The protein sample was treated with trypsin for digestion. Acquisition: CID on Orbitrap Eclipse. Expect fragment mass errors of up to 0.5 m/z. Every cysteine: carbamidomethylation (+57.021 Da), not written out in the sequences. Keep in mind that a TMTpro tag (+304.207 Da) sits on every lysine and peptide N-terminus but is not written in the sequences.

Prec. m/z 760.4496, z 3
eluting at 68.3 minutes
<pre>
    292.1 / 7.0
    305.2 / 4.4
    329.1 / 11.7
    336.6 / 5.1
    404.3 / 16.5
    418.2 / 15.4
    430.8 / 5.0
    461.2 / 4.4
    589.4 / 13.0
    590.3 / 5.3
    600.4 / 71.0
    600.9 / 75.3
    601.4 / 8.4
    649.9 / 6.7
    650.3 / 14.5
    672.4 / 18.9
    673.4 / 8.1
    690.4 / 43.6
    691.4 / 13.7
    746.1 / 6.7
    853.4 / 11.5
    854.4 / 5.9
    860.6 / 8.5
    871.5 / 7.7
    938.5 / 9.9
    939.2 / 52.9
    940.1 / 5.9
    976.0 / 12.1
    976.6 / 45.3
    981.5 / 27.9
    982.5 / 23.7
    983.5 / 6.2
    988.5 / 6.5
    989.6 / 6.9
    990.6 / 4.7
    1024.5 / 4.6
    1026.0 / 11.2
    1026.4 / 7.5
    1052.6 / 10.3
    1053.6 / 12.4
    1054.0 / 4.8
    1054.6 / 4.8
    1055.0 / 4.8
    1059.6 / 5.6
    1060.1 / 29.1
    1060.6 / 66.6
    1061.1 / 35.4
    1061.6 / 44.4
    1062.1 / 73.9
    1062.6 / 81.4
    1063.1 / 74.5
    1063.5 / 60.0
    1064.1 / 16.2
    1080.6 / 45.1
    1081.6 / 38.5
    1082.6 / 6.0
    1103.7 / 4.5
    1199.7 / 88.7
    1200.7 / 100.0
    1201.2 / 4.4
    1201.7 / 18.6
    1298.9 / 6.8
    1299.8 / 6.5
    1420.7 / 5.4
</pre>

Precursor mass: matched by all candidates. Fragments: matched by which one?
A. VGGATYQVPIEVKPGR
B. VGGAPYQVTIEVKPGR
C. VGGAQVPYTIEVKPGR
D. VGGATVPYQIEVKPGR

It's A: VGGATYQVPIEVKPGR. Counting the matched b and y ions gives 19 for A, 11 for B, 11 for C and 13 for D.

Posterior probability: 99%
Peak identities: y3 329.1; b1 404.3; y5^2+ 430.8; b2 461.2; b4 or b9^2+ 589.4; y8^2+ 600.4; y9^2+ 650.3; b5-H2O 672.4; b5-H2O 13C 673.4; b5 690.4; b5 13C 691.4; b6 853.4; b6 13C 854.4; y5 860.6; y15^2+ 938.5; b13^2+ 976.0; b7 981.5; y6 989.6; y6 13C 990.6; b14^2+ 1024.5; b15^2+ 1053.6; b8-H2O 1062.6; b8 1080.6; b8 13C 1081.6; y8 1199.7; y9 1298.9; y9 13C 1299.8